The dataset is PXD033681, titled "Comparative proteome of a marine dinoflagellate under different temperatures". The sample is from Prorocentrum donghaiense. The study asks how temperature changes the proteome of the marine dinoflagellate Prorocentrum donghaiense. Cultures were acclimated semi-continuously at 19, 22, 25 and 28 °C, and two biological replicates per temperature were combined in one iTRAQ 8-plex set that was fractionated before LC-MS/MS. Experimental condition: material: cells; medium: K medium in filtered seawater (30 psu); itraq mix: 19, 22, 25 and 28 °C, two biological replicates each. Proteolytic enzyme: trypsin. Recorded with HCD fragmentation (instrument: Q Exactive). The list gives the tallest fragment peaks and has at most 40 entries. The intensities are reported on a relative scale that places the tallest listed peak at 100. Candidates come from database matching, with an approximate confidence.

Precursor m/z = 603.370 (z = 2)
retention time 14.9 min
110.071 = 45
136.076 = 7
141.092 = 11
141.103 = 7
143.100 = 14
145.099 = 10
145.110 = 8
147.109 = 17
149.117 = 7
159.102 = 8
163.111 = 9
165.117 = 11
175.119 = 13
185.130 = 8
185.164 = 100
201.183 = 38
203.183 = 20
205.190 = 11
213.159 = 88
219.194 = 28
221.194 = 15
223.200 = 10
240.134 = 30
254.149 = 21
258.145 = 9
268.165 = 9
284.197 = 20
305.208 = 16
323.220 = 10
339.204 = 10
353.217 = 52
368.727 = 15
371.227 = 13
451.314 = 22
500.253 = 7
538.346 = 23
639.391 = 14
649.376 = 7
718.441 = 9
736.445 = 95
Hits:
#1 VIASVPTSK[iTRAQ8plex]: 0.99
Modified residues: an iTRAQ 8-plex tag on K9
Elemental formula: C47[13C]7H96N13[15N]O16
Theoretical neutral mass: 1204.7334 Da
Matched intensity: 58%
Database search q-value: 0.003
Source protein: Peridinin-chlorophyll a-binding protein (PCP, A0A2U8YM09)
Fragment ions:
451.314 y1
538.346 y2
639.391 y3
736.445 y4
368.727 y4^2+
213.159 b2
284.197 b3
371.227 b4
718.441 y4-H2O
353.217 b4-H2O
185.164 a2
240.134 internal-ASV-H2O
258.145 internal-ASV
305.208 intact tag